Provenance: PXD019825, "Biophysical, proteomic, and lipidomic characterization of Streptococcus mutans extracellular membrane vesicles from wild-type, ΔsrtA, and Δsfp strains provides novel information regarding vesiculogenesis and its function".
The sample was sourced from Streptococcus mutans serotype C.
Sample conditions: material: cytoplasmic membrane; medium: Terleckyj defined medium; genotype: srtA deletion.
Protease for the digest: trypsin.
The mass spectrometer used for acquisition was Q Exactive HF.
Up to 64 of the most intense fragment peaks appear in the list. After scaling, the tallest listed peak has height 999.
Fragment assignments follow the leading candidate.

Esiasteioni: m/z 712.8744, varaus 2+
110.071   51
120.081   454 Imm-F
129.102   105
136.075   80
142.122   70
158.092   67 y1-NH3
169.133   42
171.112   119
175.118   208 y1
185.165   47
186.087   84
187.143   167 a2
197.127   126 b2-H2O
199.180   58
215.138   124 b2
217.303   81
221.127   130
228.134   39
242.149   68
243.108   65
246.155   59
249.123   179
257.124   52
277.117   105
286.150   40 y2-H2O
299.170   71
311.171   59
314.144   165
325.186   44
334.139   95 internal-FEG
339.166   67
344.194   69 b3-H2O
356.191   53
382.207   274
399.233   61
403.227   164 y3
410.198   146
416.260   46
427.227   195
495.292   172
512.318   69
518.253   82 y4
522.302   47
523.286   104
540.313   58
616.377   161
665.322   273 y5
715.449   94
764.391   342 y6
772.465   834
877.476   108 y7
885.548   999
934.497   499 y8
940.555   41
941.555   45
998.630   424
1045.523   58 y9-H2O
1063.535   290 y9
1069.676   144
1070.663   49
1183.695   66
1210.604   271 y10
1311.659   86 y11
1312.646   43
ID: ITFEGLVFDVER - 0.99
Modifications: none; Precursor mass error: -0.3 ppm; Source protein: DNA polymerase III PolC-type (polC, Q8DWE0); Taxon: Streptococcus mutans; Residues whose order the peaks leave open: V10-E11
Likely co-fragmented peptide: LGANAILGVSIAVAR/2 at m/z 712.93, with b2 at 171.112, b3 at 242.149, y2 at 246.155, b4 at 356.191, y4 at 416.260, b5 at 427.227, b6 at 540.313, y6 at 616.377, y8 at 772.465, y9 at 885.548, y10 at 998.630